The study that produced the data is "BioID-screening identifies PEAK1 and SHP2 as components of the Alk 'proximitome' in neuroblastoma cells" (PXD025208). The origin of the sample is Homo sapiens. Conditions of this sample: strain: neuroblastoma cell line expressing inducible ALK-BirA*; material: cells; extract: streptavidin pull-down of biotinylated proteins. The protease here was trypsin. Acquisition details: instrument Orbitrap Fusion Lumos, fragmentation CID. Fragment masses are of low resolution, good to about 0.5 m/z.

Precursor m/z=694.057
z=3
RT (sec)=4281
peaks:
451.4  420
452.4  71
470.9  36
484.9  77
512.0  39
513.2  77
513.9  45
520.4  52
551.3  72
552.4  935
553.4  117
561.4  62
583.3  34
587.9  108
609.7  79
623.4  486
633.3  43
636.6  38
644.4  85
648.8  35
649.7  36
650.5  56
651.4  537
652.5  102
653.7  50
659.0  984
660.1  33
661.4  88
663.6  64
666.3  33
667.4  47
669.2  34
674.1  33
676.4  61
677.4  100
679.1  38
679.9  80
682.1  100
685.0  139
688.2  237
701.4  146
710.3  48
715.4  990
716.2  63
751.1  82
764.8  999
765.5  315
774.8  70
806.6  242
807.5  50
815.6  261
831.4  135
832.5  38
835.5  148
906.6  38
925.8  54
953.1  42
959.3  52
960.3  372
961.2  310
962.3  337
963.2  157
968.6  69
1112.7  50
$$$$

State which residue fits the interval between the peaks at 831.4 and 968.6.
The difference is 137.2, which corresponds to histidine (H), residue mass 137.1.

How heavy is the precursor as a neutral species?
2079.149 Da, from (m/z − 1.00728) × 3.

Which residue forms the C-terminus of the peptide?
Lysine, written K.

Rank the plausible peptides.
[+304.2071]-VQELGHGC[+45.9877]AALVTK[+304.2071], 0.99

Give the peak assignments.
* 764.8 = b12^2
* 715.4 = b11^2
* 659.0 = b10^2
* 552.4 = y2
* 651.4 = y3
* 623.4 = b9^2
* 451.4 = y1
* 815.6 = b13^2
* 806.6 = b13-18^2
* 688.2 = p-18^3
* 835.5 = y5
* 701.4 = y11-18^2
* 831.4 = b5
* 553.4 = y2 M+1
* 587.9 = b8^2
* 652.5 = y3 M+1
* 661.4 = b3
* 644.4 = b3-17
* 452.4 = y1 M+1
* 968.6 = b6
* 1112.7 = y8
* 832.5 = b5 M+1
* 906.6 = y6

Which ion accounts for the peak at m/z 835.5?
m/z 835.5 corresponds to y5, i.e. the last 5 residues (ALVTK), charge 1+.